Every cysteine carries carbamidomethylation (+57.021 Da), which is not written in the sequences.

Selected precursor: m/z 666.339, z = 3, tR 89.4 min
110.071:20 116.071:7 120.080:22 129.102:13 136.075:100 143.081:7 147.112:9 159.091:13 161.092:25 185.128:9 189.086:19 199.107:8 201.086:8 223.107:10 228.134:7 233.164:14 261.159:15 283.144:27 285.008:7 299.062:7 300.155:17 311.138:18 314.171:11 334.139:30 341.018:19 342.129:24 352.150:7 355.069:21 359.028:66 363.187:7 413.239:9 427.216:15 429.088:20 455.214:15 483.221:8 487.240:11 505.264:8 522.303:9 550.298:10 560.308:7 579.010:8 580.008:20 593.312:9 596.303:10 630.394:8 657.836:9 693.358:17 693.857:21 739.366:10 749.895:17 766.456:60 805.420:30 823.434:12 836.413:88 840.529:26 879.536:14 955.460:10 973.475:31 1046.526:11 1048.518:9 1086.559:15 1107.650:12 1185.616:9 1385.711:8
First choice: TSYFLAEVIHPFSAASEK - confident, 99%
Elemental formula: C93H137N21O28 | Calculated monoisotopic mass: 1995.9942 Da | Bonds covered: 13 of 17 | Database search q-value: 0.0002 | From protein: SH3 domain-containing protein 3 (SH3P3, Q8L7W0) | Position in protein: 281-298 | Order taken from the database: T1-S2, F12-S13, S16-E17
Ion assignments: 110.071 (immonium H) | 120.080 (immonium F) | 129.102 (y1-H2O) | 136.075 (immonium Y) | 143.081 (int(AA)) | 147.112 (y1) | 161.092 (a2) | 185.128 (int(LA)) | 189.086 (b2) | 201.086 (int(AE)) | 233.164 (int(FL-CO)) | 261.159 (int(FL)) | 283.144 (int(YF-CO)) | 300.155 (int(AEV)) | 311.138 (int(YF)) | 314.171 (int(LAE)) | 334.139 (b3-H2O) | 352.150 (b3) | 363.187 (y3) | 413.239 (int(LAEV)) | 487.240 (y9++) | 505.264 (y5) | 593.312 (y11++) | 657.836 (y12++) | 693.358 (y13++) | 693.857 (y13++ isotope) | 739.366 (y7) | 749.895 (y14++) | 823.434 (y15++) | 836.413 (y8) | 955.460 (y9-H2O) | 973.475 (y9) | 1086.559 (y10) | 1185.616 (y11) | 1385.711 (y13)

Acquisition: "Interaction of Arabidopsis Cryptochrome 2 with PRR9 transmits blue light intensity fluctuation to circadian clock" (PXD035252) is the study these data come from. Sample origin: Arabidopsis thaliana. Digest: trypsin. Fragmentation was carried out by HCD, with Orbitrap Fusion Lumos as the instrument.